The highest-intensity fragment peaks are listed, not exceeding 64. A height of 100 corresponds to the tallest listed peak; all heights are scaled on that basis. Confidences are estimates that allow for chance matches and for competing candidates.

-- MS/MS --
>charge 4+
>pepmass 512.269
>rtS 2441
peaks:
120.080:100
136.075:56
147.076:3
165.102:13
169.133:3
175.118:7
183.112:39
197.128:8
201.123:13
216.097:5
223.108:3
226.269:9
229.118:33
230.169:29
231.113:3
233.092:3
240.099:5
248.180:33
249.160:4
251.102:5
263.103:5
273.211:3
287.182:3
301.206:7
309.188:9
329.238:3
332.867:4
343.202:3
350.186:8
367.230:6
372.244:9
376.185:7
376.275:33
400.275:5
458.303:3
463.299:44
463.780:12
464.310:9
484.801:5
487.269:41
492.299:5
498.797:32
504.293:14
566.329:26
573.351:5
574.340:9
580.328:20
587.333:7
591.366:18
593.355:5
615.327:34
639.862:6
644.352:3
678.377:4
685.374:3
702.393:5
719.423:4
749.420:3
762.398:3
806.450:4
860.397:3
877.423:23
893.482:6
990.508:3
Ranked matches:
- [+229.1629]-AADQFDIYSSQQSK[+229.1629] | 0.99
Elemental formula: C84[13C]8H142N20[15N]2O30
Monoisotopic mass: 2045.0471 Da
Explained intensity: 57%
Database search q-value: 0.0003
Organism: Homo sapiens
Precursor neutral mass: 2045.047 Da
What each peak is: imm. F 120.08, imm. Y 136.08, int(DI-CO) 201.12, int(SQ) 216.10, int(YS-CO) 223.11, int(DI) 229.12, cleaved tag 230.17, int(YS-H2O) 233.09, int(YS) 251.10, int(FD) 263.10, a1 273.21, y3-H2O++ 287.18, b1 301.21, b2 372.24, int(FDI) 376.19, y1 376.28, b3 487.27, y3-H2O 573.35, y3-NH3 574.34, a4 587.33, y3 591.37, b4 615.33, y4-NH3 702.39, y4 719.42, b5 762.40, y5 806.45, b6-NH3 860.40, b6 877.42, y6 893.48, b7 990.51

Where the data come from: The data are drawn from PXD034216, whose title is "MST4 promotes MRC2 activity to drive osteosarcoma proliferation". The sample material stems from Homo sapiens. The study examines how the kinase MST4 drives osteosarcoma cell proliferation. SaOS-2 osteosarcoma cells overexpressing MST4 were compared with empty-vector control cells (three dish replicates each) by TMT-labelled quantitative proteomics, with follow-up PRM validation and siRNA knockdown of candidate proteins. Recorded for this sample: strain: SaOS-2; material: osteosarcoma cells; tmt mix: MST4 overexpression and empty vector control, three replicates each. Protease used: trypsin. Run on Orbitrap Fusion, fragmented with HCD.